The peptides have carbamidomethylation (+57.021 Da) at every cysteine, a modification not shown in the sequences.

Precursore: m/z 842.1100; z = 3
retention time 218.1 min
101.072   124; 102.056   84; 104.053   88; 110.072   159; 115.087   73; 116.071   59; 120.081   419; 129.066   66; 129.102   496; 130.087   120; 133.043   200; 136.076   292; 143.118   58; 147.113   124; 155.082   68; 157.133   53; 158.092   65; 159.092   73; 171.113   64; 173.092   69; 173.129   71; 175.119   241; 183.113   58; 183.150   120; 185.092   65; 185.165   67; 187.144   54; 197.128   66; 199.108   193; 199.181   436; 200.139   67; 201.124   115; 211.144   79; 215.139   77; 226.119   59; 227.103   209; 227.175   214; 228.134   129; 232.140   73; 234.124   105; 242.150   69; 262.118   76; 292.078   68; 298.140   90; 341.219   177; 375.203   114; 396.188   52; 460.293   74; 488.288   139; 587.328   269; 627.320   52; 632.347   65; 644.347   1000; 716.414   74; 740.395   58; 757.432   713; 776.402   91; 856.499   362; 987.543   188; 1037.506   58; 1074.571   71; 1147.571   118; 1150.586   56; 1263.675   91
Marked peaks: [(175.119, "y1 +R"), (232.140, "y2 +G"), (587.328, "y6"), (644.347, "y7 +G"), (757.432, "y8 +I"), (856.499, "y9 +V"), (987.543, "y10 +M"), (1147.571, "y11 +C"), (227.175, "b2 +II"), (341.219, "b3 +N"), (488.288, "b4 +F"), (1263.675, "b11"), (632.347, "b11²⁺"), (158.092, "y1-NH3"), (627.320, "y7-NH3"), (199.181, "a2"), (460.293, "a4"), (101.072, "internal GA-CO"), (129.066, "internal GA"), (143.118, "internal IG-CO"), (171.113, "internal IG"), (200.139, "internal IN-CO"), (228.134, "internal IN"), (234.124, "internal NF-CO"), (262.118, "internal NF"), (292.078, "internal CM"), (375.203, "internal INF"), (104.053, "Imm-M"), (120.081, "Imm-F"), (133.043, "Imm-C(cam)")]
Candidates:
1. IINFIKFDTGNLCMVIGGANLGR at M+1 (prob. 90%)
Mods: only the fixed ones; Chemical formula: C112H183N31O31S2; Calculated monoisotopic mass: 2522.3138 Da; Source protein: Small ribosomal subunit protein eS4, Y isoform 1 (RPS4Y1, P22090); Taxon: Homo sapiens; Neutral mass: 2523.308 Da (M+1 peak); Order taken from the database: I5-N11, G18-L21

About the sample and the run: Species sampled: Homo sapiens. Conditions of this sample: material: peripheral blood mononuclear cells; treatment: inflammatory stimulation plus dexamethasone; extract: nuclear proteins; method: Q Exactive LC-MS/MS. Peptides were produced with trypsin as the protease. Fragmentation was done with HCD.